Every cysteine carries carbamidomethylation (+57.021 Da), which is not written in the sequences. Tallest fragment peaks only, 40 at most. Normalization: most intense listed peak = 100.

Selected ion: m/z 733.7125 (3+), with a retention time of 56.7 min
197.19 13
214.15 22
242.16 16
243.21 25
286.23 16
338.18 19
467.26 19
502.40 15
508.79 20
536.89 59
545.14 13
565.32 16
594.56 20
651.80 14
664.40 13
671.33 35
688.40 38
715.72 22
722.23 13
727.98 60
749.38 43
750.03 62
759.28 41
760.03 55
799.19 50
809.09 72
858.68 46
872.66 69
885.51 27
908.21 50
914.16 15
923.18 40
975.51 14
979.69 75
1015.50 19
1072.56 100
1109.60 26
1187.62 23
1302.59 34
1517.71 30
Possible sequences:
  QILEVVSQDDPTWWQAKR, probability 0.99
Calculated mass: 2198.1120 Da
Explained intensity: 65%
Cleavages seen: 12 of 17
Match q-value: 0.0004
Organism: Pogona vitticeps
Measured neutral mass: 2198.116 Da
Order not fixed by the main ion series: Q1-I2, T12-W13, Q15-R18
Fragment assignments: 214.15 [a2] | 242.16 [b2] | 286.23 [y2-NH3] | 338.18 [b3-NH3] | 467.26 [b4-NH3] | 502.40 [y4] | 536.89 [y8(2+)] | 565.32 [b5-H2O] | 594.56 [y9(2+)] | 651.80 [y10(2+)] | 664.40 [b6-H2O] | 671.33 [y5-NH3] | 688.40 [y5] | 715.72 [y11(2+)] | 727.98 [precursor-H2O(3+)] | 759.28 [y12(2+)] | 809.09 [y13(2+)] | 858.68 [y14(2+)] | 923.18 [y15(2+)] | 975.51 [y7] | 979.69 [y16(2+)] | 1072.56 [y8] | 1109.60 [b10-H2O] | 1187.62 [y9] | 1302.59 [y10] | 1517.71 [y12]

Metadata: This one is from Pogona vitticeps. Proteins were digested with trypsin. MS instrument: Orbitrap Fusion Lumos. MS2 resolution: low (0.5 m/z tolerance).